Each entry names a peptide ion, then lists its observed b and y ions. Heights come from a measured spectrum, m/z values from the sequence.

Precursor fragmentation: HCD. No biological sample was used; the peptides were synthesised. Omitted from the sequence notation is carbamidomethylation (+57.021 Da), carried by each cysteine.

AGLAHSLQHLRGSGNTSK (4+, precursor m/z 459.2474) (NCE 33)
129.066 [11.3%] b2
147.113 [21.6%] y1
234.145 [19.4%] y2
242.150 [10.9%] b3
313.187 [0.9%] b4
335.193 [5.5%] y3
352.856 [1.3%] y10(3+)
403.709 [3.0%] y8(2+)
449.235 [1.4%] y4
450.246 [3.5%] b5
460.251 [10.5%] y9(2+)
462.248 [3.8%] y13(3+)
462.585 [4.3%] b14(3+)
506.257 [3.1%] y5
507.934 [67.3%] y14(3+)
528.781 [27.6%] y10(2+)
531.613 [34.7%] y15(3+)
537.278 [5.8%] b6
569.308 [6.8%] y16(3+)
588.315 [45.6%] y17(3+)
592.810 [15.7%] y11(2+)
649.352 [23.5%] y12(2+)
650.362 [8.7%] b7
692.868 [100.0%] y13(2+)
693.373 [74.7%] b14(2+)
750.395 [4.9%] b15(2+)
761.398 [22.2%] y14(2+)
778.421 [2.9%] b8
796.916 [13.4%] y15(2+)
806.411 [3.8%] y8
919.496 [4.4%] y9
1056.554 [5.6%] y10
1184.613 [1.3%] y11
1384.729 [1.1%] y13

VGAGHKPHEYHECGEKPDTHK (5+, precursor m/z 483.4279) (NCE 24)
147.113 [37.1%] y1
157.097 [100.0%] b2
299.153 [48.2%] y5(2+)
385.219 [54.8%] y3
457.236 [27.3%] b9(2+)
536.248 [33.5%] y9(2+)
621.941 [66.4%] y15(3+)
750.830 [26.6%] y12(2+)

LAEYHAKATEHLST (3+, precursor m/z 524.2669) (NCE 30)
120.066 [9.7%] y1
185.128 [36.5%] b2
207.098 [14.3%] y2
307.650 [0.9%] b5(2+)
314.171 [6.2%] b3
320.182 [2.6%] y3
343.169 [0.6%] b6(2+)
407.216 [1.0%] b7(2+)
442.735 [1.2%] b8(2+)
443.735 [1.7%] y8(2+)
457.241 [6.0%] y4
477.234 [0.8%] b4
479.254 [4.2%] y9(2+)
547.783 [15.4%] y10(2+)
557.780 [0.8%] b10(2+)
586.283 [3.9%] y5
614.293 [2.5%] b5
626.309 [67.3%] b11(2+)
629.315 [28.4%] y11(2+)
682.852 [8.9%] b12(2+)
685.330 [16.5%] b6
687.331 [4.0%] y6
693.836 [63.0%] y12(2+)
726.367 [5.6%] b13(2+)
729.355 [100.0%] y13(2+)
758.368 [6.5%] y7
813.425 [0.6%] b7
886.463 [5.1%] y8
957.500 [7.5%] y9
1094.559 [1.5%] y10
1114.553 [0.9%] b10

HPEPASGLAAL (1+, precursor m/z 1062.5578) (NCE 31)
235.119 [37.9%] b2
364.162 [14.2%] b3
699.404 [100.0%] y8
860.426 [13.8%] b9
925.499 [40.6%] y10
931.463 [17.0%] b10

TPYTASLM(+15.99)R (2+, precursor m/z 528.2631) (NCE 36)
175.119 [16.4%] y1
199.108 [46.1%] b2
297.157 [0.4%] y5(2+)
322.154 [4.0%] y2
347.681 [0.7%] y6(2+)
362.171 [30.6%] b3
429.213 [1.8%] y7(2+)
435.238 [7.4%] y3
463.219 [7.1%] b4
477.739 [25.8%] y8(2+)
522.270 [29.0%] y4
534.256 [1.0%] b5
593.308 [58.2%] y5
621.288 [0.7%] b6
694.355 [100.0%] y6
734.372 [0.5%] b7
857.419 [53.8%] y7
954.471 [4.9%] y8